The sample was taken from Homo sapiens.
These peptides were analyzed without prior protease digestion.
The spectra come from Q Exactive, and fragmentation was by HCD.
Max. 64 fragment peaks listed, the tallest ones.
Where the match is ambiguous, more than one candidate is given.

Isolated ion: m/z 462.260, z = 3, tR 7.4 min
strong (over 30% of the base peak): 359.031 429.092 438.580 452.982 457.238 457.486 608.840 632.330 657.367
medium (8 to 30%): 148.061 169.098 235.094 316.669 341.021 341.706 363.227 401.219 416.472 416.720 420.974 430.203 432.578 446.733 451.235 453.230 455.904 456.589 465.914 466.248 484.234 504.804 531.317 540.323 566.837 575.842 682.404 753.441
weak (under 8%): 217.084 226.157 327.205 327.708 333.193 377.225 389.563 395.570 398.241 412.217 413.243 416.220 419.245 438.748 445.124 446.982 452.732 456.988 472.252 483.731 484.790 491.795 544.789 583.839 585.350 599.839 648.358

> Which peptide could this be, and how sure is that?
APKRTQAPTKASE
ID confidence: 0.99
Could also be: none found

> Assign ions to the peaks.
y1+ +E at 148.061; y2+ +S at 235.094; y6+ at 632.330; y6++ at 316.669; y8++ +QA at 416.220; y10++ +RT at 544.789; y11++ +K at 608.840; y12++ +P at 657.367; y12+++ at 438.580; b2+ +AP at 169.098; b6+ at 682.404; b6++ at 341.706; b7+ +A at 753.441; b7++ at 377.225; b10++ +PTK at 540.323; b11++ +A at 575.842; y2-H2O+ at 217.084; y11-H2O++ at 599.839; y12-H2O++ at 648.358; b6-NH3++ at 333.193; b10-H2O++ at 531.317; b11-H2O++ at 566.837; precursor-NH3+++ at 456.589; internal PTK at 327.205; internal APTK at 398.241